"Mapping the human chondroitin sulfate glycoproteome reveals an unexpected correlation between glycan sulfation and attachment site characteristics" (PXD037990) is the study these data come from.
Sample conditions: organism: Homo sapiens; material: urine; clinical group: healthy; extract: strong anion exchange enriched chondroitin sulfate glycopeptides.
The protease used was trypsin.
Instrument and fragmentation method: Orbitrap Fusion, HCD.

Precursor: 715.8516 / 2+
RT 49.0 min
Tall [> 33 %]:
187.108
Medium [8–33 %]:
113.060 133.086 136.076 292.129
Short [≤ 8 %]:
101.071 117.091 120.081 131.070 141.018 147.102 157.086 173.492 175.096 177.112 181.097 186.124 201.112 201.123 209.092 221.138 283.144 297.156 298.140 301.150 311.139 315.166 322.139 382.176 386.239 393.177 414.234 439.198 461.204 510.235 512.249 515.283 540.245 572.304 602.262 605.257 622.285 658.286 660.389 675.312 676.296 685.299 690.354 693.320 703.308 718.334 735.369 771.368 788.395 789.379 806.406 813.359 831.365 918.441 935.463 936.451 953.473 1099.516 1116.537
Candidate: LSNVTGYAFYQPA - 0.99
Modifications: none
Precursor error: +0.6 ppm
Backbone bonds with an ion: 10 of 12
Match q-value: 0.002
Stretches of unproven order: L1-S2, P12-A13
Annotated peaks:
- imm(Q), 101.07
- imm(F), 120.08
- imm(Y), 136.08
- y2, 187.11
- b2, 201.12
- int. FY-CO, 283.14
- int. YQ, 292.13
- b3-H2O, 297.16
- b3-NH3, 298.14
- int. SNV, 301.15
- int. FY, 311.14
- b3, 315.17
- int. TGY, 322.14
- int. YAF, 382.18
- a4, 386.24
- int. TGYA, 393.18
- b4, 414.23
- int. FYQ, 439.20
- y4-NH3, 461.20
- int. AFYQ, 510.24
- b5, 515.28
- b6, 572.30
- b7-NH3, 718.33
- b7, 735.37
- b8-H2O, 788.40
- b8-NH3, 789.38
- b8, 806.41
- b9-H2O, 935.46
- b9-NH3, 936.45
- b9, 953.47
- b10-NH3, 1099.52
- b10, 1116.54